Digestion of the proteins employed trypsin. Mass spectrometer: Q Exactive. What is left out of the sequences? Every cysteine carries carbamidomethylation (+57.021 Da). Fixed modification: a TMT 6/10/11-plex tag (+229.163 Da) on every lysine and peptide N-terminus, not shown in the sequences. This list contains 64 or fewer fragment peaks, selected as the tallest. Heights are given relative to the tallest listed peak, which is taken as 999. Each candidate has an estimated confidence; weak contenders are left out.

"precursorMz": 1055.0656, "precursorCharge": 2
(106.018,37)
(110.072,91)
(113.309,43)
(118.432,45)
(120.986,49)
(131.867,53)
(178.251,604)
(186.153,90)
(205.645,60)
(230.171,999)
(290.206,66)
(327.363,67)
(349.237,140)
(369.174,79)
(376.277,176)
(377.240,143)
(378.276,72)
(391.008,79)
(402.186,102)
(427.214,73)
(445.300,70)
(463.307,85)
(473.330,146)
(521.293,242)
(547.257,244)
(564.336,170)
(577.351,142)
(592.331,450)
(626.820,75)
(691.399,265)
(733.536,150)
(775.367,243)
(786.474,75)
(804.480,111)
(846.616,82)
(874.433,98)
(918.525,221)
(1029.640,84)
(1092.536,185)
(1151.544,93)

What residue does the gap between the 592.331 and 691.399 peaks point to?
Here the gap is 99.068, a match for valine (V) with its residue mass of 99.068.

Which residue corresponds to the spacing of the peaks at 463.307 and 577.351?
The residue matching the gap of 114.044 is asparagine (N), residue mass 114.043.

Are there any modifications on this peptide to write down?
Modifications to report: none.

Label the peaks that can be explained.
230.17 (tag ion) | 592.33 (b4) | 691.40 (b5) | 521.29 (b3) | 918.53 (b7) | 1092.54 (y8) | 376.28 (y1) | 564.34 (a4) | 377.24 (b1) | 577.35 (y3) | 804.48 (b6) | 463.31 (y2) | 786.47 (b6-H2O) | 445.30 (y2-H2O)

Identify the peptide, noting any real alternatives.
FSGAVLNVPDTSDNSK (99%)

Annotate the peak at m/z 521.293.
Assignment for m/z 521.293: b3, i.e. the first 3 residues (FSG), charge 1+.

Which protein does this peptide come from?
Serine/threonine-protein kinase MRCK beta (CDC42BPB, Q9Y5S2), residues 1529 to 1544.

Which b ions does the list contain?
b1, b3, b4, b5, b6 and b7.